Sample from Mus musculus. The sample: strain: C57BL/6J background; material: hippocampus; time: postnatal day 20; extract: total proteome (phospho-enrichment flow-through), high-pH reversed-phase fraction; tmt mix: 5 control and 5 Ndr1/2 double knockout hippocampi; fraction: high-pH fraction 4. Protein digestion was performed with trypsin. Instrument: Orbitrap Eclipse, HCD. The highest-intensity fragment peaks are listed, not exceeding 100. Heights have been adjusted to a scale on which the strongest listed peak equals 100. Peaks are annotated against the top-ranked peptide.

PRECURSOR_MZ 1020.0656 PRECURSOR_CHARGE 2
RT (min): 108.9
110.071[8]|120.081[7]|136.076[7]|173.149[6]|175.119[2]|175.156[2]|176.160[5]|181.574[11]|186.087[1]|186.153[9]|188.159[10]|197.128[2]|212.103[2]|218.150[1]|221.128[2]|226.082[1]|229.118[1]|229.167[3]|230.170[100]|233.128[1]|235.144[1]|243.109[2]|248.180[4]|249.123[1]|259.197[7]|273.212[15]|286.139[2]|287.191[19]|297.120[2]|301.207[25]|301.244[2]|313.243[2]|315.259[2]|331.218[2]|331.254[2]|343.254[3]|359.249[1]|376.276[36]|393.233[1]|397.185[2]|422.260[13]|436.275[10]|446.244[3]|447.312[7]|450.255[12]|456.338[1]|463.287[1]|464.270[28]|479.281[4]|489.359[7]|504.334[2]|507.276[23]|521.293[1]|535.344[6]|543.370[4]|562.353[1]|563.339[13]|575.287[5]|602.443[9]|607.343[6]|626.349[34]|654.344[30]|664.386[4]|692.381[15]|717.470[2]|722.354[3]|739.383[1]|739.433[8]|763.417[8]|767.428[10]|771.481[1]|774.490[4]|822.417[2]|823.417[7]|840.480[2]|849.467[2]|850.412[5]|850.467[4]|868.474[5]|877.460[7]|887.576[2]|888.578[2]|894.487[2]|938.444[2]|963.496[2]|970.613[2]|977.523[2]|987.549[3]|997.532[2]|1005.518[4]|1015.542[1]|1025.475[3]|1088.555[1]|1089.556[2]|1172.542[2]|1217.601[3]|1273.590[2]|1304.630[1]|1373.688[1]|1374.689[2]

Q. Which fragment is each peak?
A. immonium Y = 136.076 | whole tag = 230.170 | a(1) = 273.212 | internal-LGD = 286.139 | b(1) = 301.207 | y(1)-NH3 = 359.249 | y(1) = 376.276 | a(2) = 436.275 | b(2) = 464.270 | y(2) = 489.359 | a(3) = 535.344 | b(3) = 563.339 | y(3) = 602.443 | a(4) = 664.386 | b(4) = 692.381 | y(4) = 717.470 | b(5) = 763.417 | y(5) = 774.490 | a(6) = 849.467 | b(6) = 877.460 | y(6) = 887.576 | y(6) M+1 = 888.578 | y(7)-CH4SO = 970.613 | a(7) = 977.523 | b(7) = 1005.518 | b(8)-CH4SO = 1088.555 | b(11)-CH4SO = 1373.688

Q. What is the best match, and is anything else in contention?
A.
1. [TMT6plex]-AYVEANQM[Oxidation]LGDLIK[TMT6plex] (confidence 0.99)
Likely co-fragmented peptide: [TMT6plex]-GYGFITFSDSEC[Carbamidomethyl]AK[TMT6plex] (2+, m/z 1020.51): y(2) = 447.312 | b(2) = 450.255 | b(3) = 507.276 | y(3) = 607.343 | b(4) = 654.344 | b(5) = 767.428 | y(5) = 823.417 | b(6) = 868.474 | y(6) = 938.444 | b(7) = 1015.542 | y(7) = 1025.475 | y(8) = 1172.542 | b(9) = 1217.601 | y(9) = 1273.590 | b(10) = 1304.630